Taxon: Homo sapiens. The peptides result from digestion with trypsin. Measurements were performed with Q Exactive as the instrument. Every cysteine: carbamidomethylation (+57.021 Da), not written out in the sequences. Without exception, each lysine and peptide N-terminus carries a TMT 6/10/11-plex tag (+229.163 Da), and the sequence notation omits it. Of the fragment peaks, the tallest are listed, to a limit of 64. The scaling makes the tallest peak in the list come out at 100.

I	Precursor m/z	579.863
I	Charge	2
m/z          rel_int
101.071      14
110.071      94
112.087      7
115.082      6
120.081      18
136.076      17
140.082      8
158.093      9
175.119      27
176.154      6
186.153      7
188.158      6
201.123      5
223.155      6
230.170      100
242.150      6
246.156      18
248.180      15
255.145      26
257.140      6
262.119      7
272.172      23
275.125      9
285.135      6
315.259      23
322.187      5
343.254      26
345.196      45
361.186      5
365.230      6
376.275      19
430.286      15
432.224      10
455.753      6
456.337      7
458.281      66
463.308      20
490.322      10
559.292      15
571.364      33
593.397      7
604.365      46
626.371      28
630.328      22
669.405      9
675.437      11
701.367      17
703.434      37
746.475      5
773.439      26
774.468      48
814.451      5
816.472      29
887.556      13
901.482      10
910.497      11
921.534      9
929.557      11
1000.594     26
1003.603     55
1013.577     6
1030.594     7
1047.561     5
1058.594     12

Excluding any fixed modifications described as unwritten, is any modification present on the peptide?
The answer is no.

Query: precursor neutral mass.
1157.711 Da, i.e. (m/z − 1.00728) × 2.

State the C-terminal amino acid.
Arginine [R].

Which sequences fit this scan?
{"IFNVAIPR": "firm, 99%"}

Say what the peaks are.
y1 (175.119); y2 (272.172); y6 (669.405); y7 (816.472); b1 (343.254); b2 (490.322); b3 (604.365); b4 (703.434); b5 (774.468); b6 (887.556); y1-NH3 (158.093); y2-NH3 (255.145); a1 (315.259); a4 (675.437); a5 (746.475); int. FNV (361.186); int. FNVA (432.224); imm. R-NH3 (112.087); imm. F (120.081); tag ion (230.170)